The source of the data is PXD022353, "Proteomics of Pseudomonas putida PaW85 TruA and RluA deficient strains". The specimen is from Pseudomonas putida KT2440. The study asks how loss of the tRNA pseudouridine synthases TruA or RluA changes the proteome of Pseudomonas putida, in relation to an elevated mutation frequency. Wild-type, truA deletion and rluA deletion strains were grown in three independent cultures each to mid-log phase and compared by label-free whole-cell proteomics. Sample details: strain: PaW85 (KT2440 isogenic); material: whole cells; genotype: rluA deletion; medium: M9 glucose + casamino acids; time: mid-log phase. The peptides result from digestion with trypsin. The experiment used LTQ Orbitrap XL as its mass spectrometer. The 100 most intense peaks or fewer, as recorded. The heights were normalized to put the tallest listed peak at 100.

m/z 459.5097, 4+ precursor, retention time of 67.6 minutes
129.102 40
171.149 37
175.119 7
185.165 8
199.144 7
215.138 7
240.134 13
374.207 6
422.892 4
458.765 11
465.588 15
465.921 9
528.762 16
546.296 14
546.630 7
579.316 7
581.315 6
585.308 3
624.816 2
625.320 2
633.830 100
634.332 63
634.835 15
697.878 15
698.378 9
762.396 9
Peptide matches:
#1 VVLEKPIGHDLESSRR (very strong)
Molecular formula: C79H135N25O25 | Theoretical neutral mass: 1834.0061 Da | Mass error: +2.0 ppm | Explained intensity: 80% | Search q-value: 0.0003 | Protein match: Glucose-6-phosphate 1-dehydrogenase (zwfA, Q88P31) | Measured neutral mass: 1834.010 Da | Residues the ladder does not order: G8-D10, L11-R15
Fragment ions:
  171.149 a2
  175.119 y1
  199.144 b2
  374.207 y6++
  422.892 y11+++
  465.588 y12+++
  465.921 y12+++ M+1
  528.762 y9++
  546.296 y14+++
  546.630 y14+++ M+1
  579.316 y15+++
  585.308 y10++
  624.816 y11-H2O++
  625.320 y11-NH3++
  633.830 y11++
  634.332 y11++ M+1
  634.835 y11++ M+2
  697.878 y12++
  698.378 y12++ M+1
  762.396 y13++